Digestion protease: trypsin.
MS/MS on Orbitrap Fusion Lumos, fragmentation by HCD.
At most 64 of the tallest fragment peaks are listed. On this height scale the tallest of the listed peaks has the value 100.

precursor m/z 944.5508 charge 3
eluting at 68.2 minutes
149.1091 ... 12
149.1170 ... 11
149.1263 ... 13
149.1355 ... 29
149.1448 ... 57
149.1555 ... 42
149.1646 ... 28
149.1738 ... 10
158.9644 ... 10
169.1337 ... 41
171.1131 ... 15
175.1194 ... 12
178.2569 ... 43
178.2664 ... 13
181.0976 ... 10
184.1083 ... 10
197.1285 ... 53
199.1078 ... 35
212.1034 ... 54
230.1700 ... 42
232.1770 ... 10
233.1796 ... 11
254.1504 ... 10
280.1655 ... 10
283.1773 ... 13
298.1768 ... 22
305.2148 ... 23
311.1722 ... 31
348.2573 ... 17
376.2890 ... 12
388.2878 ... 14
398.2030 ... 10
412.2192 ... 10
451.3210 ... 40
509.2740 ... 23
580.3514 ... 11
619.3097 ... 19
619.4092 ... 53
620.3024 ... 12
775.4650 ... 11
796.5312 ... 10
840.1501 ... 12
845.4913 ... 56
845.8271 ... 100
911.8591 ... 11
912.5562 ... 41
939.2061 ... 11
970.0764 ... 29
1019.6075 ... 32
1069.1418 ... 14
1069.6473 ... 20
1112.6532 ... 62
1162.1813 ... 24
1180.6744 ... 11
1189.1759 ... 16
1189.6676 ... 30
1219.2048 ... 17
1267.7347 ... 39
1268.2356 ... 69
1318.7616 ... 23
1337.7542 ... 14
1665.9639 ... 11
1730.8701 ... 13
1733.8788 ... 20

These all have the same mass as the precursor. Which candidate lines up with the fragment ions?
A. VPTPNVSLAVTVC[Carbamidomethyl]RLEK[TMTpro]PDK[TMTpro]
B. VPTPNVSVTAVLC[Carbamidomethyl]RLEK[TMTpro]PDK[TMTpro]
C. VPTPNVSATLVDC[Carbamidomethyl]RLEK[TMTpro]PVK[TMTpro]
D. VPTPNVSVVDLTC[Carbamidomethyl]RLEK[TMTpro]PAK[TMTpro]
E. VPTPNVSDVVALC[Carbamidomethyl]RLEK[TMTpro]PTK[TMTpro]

Candidate D: VPTPNVSVVDLTC[Carbamidomethyl]RLEK[TMTpro]PAK[TMTpro]. Matched fragment ions of the b and y series: 9 for A, 10 for B, 9 for C, 13 for D and 10 for E.

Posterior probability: 0.99
Ion assignments:
| m/z | ion |
|---|---|
| 169.1337 | a2 |
| 197.1285 | b2 |
| 280.1655 | b3-H2O |
| 298.1768 | b3 |
| 305.2148 | tag ion |
| 311.1722 | internal PNV |
| 398.2030 | internal PNVS |
| 412.2192 | internal TPNV |
| 451.3210 | y1 |
| 509.2740 | b5 |
| 619.4092 | y3 |
| 845.4913 | y17^3 |
| 845.8271 | y17^3 isotope |
| 912.5562 | y10^2 |
| 970.0764 | y11^2 |
| 1019.6075 | y12^2 |
| 1069.1418 | y13^2 |
| 1069.6473 | y13^2 isotope |
| 1112.6532 | y14^2 |
| 1162.1813 | y15^2 |
| 1219.2048 | y16^2 |
| 1267.7347 | y17^2 |
| 1268.2356 | y17^2 isotope |